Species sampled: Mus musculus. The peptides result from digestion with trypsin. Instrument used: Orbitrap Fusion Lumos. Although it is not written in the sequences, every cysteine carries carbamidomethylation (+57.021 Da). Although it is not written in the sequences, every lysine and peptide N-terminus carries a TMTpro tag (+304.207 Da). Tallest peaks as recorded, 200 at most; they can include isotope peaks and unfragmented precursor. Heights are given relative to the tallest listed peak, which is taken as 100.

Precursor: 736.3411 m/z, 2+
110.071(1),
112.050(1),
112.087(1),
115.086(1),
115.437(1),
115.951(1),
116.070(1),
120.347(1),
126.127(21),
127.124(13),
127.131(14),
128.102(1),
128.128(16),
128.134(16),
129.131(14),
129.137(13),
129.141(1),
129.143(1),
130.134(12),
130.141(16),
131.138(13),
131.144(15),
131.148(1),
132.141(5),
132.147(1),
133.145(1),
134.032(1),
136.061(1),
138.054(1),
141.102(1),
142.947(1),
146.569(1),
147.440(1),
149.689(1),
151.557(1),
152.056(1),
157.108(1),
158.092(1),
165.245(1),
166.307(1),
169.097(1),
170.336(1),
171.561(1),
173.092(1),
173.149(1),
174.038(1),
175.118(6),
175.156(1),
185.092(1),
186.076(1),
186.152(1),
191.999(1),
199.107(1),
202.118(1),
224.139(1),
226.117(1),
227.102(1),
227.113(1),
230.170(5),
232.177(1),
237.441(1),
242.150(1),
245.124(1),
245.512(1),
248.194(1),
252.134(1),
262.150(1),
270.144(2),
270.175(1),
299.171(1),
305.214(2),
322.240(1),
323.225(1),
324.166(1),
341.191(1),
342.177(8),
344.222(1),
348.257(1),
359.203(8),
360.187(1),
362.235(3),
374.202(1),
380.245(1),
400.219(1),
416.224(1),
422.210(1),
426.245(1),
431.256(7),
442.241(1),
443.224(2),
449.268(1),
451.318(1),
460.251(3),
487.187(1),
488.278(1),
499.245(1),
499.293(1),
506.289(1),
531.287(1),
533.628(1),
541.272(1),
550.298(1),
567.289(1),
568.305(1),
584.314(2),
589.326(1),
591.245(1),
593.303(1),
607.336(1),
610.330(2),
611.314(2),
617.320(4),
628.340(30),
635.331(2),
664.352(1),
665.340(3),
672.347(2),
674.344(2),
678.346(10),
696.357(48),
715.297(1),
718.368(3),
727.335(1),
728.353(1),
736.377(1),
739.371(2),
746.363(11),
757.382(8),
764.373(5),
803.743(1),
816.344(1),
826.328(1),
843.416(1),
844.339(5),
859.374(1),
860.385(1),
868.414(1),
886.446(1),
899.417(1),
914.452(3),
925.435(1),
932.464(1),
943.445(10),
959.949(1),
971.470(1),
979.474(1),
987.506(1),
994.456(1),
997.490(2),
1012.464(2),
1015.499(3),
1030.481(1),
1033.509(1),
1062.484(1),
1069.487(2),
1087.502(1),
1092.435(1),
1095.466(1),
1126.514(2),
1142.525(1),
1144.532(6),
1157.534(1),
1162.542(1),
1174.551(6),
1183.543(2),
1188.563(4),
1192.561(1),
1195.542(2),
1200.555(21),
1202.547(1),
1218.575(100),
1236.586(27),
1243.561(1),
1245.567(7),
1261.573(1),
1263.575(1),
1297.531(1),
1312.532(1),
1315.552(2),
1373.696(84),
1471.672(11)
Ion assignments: 175.118: y1 +R | 262.150: y2 +S | 359.203: y3 +P | 460.251: y4 +T | 531.287: y5 +A | 628.340: y6 +P | 757.382: y7 +E | 943.445: y9 +GE | 362.235: b1 +G | 715.297: b4 +S[+79.9663]GE | 844.339: b5 +E | 157.108: y1-H2O | 158.092: y1-NH3 | 245.124: y2-NH3 | 341.191: y3-H2O | 342.177: y3-NH3 | 442.241: y4-H2O | 443.224: y4-NH3 | 610.330: y6-H2O | 611.314: y6-NH3 | 739.371: y7-H2O | 868.414: y8-H2O | 925.435: y9-H2O | 1012.464: y10-H3PO4 | 1092.435: y10-H2O | 431.256: b2-H3PO4 | 488.278: b3-H3PO4 | 617.320: b4-H3PO4 | 746.363: b5-H3PO4 | 826.328: b5-H2O | 843.416: b6-H3PO4 | 914.452: b7-H3PO4 | 1015.499: b8-H3PO4 | 1095.466: b8-H2O | 816.344: a5 | 727.335: precursor-H2O++ | 1471.672: precursor | 252.134: int PAT-H2O | 270.144: int PAT | 112.087: R-NH3 immonium | 305.214: intact tag | 126.127: reporter | 127.124: reporter | 127.131: reporter | 128.128: reporter | 128.134: reporter | 129.131: reporter | 129.137: reporter | 129.141: reporter | 129.143: reporter | 130.134: reporter | 130.141: reporter | 131.138: reporter | 131.144: reporter | 131.148: reporter | 132.141: reporter | 132.147: reporter | 133.145: reporter
First choice: GS[+79.9663]GEEPATPSR (firm, 99%)
Modifications: phosphorylation on S2
Formula: C51[13C]7H96N15[15N]2O25P
Backbone bonds with an ion: 9 of 10
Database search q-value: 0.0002
From protein: Ran GTPase-activating protein 1 (Rangap1, P46061)
Protein positions: 404-414
Protein's organism: Mus musculus
Residues the ladder does not order: G3-E4